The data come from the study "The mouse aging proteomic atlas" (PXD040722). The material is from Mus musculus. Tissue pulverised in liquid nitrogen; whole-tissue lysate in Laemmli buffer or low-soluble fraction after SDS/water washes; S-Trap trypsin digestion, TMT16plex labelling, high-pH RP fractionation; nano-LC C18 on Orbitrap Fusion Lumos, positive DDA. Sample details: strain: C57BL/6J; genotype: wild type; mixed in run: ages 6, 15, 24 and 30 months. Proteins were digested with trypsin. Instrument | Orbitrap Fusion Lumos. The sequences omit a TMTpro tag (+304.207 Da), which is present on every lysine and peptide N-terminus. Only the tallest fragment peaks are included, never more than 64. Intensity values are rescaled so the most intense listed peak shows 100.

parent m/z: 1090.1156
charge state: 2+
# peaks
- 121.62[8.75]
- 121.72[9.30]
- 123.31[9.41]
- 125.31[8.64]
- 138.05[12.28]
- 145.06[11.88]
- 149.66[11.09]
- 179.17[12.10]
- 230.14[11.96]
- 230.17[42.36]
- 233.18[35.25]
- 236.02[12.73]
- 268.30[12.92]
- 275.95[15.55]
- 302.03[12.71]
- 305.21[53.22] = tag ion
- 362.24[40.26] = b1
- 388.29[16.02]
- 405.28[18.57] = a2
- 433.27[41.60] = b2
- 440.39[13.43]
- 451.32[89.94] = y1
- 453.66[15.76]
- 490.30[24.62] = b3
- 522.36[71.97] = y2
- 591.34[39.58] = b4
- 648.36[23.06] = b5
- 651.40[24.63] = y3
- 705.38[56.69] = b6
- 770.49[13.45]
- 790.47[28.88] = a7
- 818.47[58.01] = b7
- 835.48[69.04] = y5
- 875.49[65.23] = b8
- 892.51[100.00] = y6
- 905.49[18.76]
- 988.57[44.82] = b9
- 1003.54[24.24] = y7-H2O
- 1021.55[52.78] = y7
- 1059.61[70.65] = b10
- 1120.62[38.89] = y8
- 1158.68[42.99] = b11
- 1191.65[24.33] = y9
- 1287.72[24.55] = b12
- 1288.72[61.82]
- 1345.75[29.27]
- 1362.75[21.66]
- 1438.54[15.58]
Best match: GAGTGGLGLAVEGPSEAK - 0.99
Modified residues: only the fixed ones | Elemental formula: C82[13C]14H161N21[15N]4O31 | Monoisotopic mass: 2178.2141 Da | Matched intensity: 72% | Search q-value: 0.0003 | Protein: Filamin-A (Flna, Q8BTM8) | Position in protein: 1382-1399 | Protein's organism: Mus musculus | Residues the ladder does not order: P14-S15